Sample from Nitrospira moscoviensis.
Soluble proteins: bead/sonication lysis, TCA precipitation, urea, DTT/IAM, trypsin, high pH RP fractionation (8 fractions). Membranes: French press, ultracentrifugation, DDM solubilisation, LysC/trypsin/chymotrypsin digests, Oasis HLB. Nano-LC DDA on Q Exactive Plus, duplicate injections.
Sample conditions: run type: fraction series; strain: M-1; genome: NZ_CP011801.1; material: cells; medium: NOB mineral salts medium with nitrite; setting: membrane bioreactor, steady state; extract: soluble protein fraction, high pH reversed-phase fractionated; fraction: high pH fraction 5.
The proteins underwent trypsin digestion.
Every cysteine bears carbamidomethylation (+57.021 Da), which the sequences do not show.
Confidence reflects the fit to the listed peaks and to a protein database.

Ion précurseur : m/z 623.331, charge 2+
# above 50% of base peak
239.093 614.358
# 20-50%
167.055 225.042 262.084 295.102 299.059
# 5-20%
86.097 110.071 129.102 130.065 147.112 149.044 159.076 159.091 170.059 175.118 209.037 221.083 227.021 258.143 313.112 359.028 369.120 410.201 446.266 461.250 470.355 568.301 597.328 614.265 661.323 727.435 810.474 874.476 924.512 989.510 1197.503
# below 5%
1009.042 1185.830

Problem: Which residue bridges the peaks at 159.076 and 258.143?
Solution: The gap equals 99.067 and corresponds to valine (V), which has a residue mass of 99.068.

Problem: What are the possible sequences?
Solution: {"TGVNM(+15.99)LPATVAR": 0.99}

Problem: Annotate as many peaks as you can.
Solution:
* 175.118 = y1
* 446.266 = y4
* 614.358 = y6
* 727.435 = y7
* 874.476 = y8
* 159.076 = b2
* 258.143 = b3
* 597.328 = y6-NH3
* 810.474 = y8-CH4SO
* 86.097 = Imm-L/I

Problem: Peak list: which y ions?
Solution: y1, y4, y6, y7 and y8.